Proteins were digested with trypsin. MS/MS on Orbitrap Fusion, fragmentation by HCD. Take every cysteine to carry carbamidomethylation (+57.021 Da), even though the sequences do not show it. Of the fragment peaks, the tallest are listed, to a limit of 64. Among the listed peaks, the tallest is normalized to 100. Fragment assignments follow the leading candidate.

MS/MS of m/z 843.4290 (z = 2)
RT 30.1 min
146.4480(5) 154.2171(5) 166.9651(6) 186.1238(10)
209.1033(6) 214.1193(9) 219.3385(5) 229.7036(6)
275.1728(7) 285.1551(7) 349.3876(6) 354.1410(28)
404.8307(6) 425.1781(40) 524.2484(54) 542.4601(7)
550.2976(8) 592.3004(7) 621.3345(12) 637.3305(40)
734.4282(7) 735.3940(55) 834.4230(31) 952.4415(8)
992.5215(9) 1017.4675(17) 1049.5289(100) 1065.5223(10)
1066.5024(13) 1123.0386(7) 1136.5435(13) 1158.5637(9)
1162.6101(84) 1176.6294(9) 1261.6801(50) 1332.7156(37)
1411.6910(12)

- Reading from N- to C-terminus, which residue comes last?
  Lysine, symbol K.

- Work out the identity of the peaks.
  internal-HA: 209.1033
y3: 275.1728
b3: 354.1410
b4: 425.1781
b5: 524.2484
y5: 550.2976
y6: 621.3345
b6: 637.3305
y7: 734.4282
y14++: 735.3940
precursor-H2O++: 834.4230
b9: 952.4415
y9: 992.5215
y10: 1049.5289
b10: 1065.5223
b11: 1136.5435
y11: 1162.6101
y12: 1261.6801
y13: 1332.7156
b13: 1411.6910

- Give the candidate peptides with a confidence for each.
  TDHAVLGEEIAFQGAK, very strong